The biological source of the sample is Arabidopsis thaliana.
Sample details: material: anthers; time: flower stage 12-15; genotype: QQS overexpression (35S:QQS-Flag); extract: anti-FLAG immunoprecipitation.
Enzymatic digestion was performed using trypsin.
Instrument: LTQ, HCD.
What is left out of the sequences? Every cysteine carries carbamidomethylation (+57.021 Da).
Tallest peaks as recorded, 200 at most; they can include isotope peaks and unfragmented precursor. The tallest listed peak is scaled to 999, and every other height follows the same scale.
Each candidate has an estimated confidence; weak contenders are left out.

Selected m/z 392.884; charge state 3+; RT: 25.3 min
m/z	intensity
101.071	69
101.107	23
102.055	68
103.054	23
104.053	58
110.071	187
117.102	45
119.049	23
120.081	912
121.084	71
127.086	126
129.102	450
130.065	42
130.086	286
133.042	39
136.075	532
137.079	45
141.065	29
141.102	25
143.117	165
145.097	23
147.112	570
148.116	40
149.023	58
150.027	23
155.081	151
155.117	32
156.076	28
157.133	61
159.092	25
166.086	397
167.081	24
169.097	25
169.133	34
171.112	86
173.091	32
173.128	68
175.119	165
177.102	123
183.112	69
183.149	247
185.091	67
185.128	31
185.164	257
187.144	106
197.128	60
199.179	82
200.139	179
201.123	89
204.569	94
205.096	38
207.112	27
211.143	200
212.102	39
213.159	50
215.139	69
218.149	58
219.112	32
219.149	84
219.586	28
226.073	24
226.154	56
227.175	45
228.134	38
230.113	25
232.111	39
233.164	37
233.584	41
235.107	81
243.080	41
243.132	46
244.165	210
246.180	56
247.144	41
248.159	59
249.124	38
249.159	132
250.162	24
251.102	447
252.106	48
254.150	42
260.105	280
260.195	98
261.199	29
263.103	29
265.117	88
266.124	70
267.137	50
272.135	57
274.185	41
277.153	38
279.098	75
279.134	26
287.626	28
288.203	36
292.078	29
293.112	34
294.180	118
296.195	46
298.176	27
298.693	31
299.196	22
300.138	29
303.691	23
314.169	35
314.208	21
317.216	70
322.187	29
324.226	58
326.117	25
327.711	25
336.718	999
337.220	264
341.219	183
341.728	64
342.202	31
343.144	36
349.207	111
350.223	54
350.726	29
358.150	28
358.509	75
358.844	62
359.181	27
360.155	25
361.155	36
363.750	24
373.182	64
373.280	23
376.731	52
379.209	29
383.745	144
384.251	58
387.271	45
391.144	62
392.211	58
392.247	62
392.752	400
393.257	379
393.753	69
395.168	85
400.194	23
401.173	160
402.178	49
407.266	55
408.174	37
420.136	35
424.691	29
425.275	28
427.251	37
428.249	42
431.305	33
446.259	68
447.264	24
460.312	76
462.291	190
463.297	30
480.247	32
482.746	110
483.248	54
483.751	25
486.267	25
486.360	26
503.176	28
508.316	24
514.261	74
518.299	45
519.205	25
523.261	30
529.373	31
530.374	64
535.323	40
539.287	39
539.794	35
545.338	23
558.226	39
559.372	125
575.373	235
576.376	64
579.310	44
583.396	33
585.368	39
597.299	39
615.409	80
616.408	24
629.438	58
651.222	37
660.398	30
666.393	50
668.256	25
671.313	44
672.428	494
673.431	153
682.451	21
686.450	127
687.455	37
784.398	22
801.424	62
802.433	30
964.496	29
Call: VLYEHQLFK [confident]
PTMs: none | Molecular formula: C57H85N13O14 | Backbone bonds with an ion: 7 of 8 | Residues the ladder does not order: E4-H5
Peak assignments:
101.071,imm(Q)
101.107,imm(K)
102.055,imm(E)
110.071,imm(H)
120.081,imm(F)
121.084,imm(F) iso1
129.102,y1-H2O
130.086,y1-NH3
136.075,imm(Y)
137.079,imm(Y) iso1
147.112,y1
148.116,y1 iso1
185.164,a2
213.159,b2
277.153,y2-NH3
294.180,y2
379.209,int HQL
395.168,int EHQ
407.266,y3
482.746,y7^2+
483.248,y7^2+ iso1
483.751,y7^2+ iso2
518.299,y4-NH3
535.323,y4
539.287,y8^2+
558.226,int YEHQ
784.398,y6-NH3
801.424,y6
802.433,y6 iso1
Probable co-eluting peptide: RDELTLEGIK, 3+, precursor 391.89. Ions: y2 260.195, b2 272.135, y3 317.216, b3 401.173, y4 446.259, b4 514.261